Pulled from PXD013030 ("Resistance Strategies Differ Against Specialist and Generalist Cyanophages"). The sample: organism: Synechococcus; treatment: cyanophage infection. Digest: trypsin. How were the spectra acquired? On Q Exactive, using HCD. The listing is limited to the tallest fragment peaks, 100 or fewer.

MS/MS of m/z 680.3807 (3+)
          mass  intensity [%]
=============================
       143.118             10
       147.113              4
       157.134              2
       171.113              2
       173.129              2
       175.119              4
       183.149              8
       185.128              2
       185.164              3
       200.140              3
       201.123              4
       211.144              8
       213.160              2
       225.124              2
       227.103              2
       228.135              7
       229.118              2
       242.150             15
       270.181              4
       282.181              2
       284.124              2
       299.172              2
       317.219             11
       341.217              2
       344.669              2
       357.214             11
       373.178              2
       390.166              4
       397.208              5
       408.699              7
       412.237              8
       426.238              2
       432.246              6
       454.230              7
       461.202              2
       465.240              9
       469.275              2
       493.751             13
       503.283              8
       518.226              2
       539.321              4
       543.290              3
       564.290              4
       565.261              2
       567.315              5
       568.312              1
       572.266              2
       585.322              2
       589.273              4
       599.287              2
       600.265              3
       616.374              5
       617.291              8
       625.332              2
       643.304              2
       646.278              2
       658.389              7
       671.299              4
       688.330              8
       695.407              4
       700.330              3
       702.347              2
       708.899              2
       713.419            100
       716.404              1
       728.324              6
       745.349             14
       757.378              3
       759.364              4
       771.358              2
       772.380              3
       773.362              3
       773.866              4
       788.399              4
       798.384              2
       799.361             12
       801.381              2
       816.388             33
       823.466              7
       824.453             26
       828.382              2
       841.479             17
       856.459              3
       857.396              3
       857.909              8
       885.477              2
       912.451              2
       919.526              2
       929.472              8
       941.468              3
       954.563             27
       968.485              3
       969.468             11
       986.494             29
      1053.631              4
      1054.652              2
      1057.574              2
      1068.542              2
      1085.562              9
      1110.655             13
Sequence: [Carbamidomethyl]-IGPEYAGALGVLQPLADGLK (uncertain, 45%); or IGPE[Carbamidomethyl]YAGALGVLQPLADGLK (outside chance, 10%)
Positional isomers that this scan does not fully resolve.
Precursor neutral mass: 2038.120 Da
Assignments (first sequence): 143.118 a(1), 147.113 y(1), 157.134 internal AL-CO, 171.113 b(1), 183.149 internal PL-CO, 185.128 internal AL, 185.164 internal VL-CO, 200.140 a(2), 211.144 internal PL, 213.160 internal VL, 227.103 internal PE, 228.135 b(2), 242.150 internal LQ, 270.181 internal LGV, 282.181 internal PLA, 284.124 internal GPE, 299.172 internal GALG, 317.219 y(3), 341.217 internal VLQ, 357.214 y(7)++, 390.166 internal PEY, 397.208 internal PLAD, 412.237 y(8)-H2O++, 426.238 a(4), 432.246 y(4), 454.230 b(4), 461.202 internal PEYA, 469.275 y(9)-NH3++, 503.283 y(5), 518.226 internal PEYAG, 567.315 internal PLADGL, 599.287 b(5)-H2O, 617.291 b(5), 688.330 b(6), 695.407 y(7)-H2O, 713.419 y(7), 745.349 b(7), 788.399 a(8), 798.384 b(8)-H2O, 816.388 b(8), 823.466 y(8)-H2O, 824.453 y(8)-NH3, 841.479 y(8), 929.472 b(9), 954.563 y(9), 968.485 b(10)-H2O, 986.494 b(10), 1053.631 y(10), 1057.574 a(11), 1085.562 b(11), 1110.655 y(11)